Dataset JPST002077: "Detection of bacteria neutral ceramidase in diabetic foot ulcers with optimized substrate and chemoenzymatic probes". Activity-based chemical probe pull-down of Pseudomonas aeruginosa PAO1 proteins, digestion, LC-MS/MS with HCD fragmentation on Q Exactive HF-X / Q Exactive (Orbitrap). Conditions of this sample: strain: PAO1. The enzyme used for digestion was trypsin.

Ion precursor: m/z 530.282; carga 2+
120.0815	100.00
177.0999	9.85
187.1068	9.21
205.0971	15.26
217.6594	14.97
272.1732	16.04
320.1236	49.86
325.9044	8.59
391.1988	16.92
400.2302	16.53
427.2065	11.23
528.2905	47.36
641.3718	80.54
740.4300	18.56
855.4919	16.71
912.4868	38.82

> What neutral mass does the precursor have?
It comes to 1058.549 Da, via (m/z − 1.00728) × 2.

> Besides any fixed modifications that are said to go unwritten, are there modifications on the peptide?
None to report.

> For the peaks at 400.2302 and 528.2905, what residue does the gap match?
A residue mass of 128.0586, that of glutamine (Q), matches the observed gap of 128.0603.

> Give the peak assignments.
272.1732 [y(2) +PR]; 400.2302 [y(3) +Q]; 528.2905 [y(4) +Q]; 641.3718 [y(5) +L]; 912.4868 [y(8) +GDV]; 205.0971 [b(2) +FG]; 320.1236 [b(3) +D]; 177.0999 [a(2)]; 120.0815 [immonium F]

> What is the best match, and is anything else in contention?
FGDVLQQPR
P(correct): 99%
Other possibilities: none found

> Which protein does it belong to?
Neutral ceramidase (PA0845, Q9I596), residues 547 to 555.

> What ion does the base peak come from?
m/z 120.0815, ion immonium F, the immonium ion of phenylalanine.

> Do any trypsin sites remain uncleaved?
No site was missed.